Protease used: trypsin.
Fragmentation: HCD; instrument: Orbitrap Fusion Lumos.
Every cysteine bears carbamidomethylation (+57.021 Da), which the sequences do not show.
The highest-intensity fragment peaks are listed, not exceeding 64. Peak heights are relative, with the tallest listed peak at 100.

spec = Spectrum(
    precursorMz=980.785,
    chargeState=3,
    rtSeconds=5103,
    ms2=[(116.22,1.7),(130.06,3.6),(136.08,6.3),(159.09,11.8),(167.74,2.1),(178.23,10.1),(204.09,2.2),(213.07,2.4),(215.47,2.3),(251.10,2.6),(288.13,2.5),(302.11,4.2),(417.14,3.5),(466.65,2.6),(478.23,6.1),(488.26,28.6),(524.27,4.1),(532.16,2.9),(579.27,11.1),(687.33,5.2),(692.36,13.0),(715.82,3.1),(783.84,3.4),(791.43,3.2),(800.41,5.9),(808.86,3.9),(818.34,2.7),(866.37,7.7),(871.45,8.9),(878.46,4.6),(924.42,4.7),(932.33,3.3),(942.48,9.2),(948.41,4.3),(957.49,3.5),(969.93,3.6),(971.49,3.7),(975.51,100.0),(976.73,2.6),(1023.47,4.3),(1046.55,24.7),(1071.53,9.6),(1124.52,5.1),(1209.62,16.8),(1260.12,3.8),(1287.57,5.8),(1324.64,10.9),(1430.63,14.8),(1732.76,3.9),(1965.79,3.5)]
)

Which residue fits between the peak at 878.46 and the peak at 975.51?
Gap of 97.05 observed, consistent with residue mass 97.05 for proline (P).

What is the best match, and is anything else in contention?
TWVHYIAAEEDDWDYAPSVLTTSDR
How sure: high, 99%

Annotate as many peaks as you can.
136.08 immonium Y, 159.09 immonium W, 288.13 b2, 302.11 internal DW, 417.14 internal DDW, 478.23 y4, 488.26 y9^2+, 524.27 b4, 579.27 y5, 687.33 b5, 692.36 y6, 715.82 b12^2+, 791.43 y7, 800.41 b6, 808.86 b13^2+, 866.37 b14^2+, 871.45 b7, 878.46 y8, 942.48 b8, 957.49 y9-18, 975.51 y9, 1046.55 y10, 1071.53 b9, 1209.62 y11, 1324.64 y12, 1430.63 b12

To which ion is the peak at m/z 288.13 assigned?
The ion observed at m/z 288.13 is b2. It represents the first 2 residues (TW), charge 1+.

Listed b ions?
b2, b4, b5, b6, b7, b8, b9, b12, b13 and b14.

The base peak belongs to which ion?
It is y9 at m/z 975.51: the last 9 residues (PSVLTTSDR), charge 1+.

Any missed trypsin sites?
No missed sites.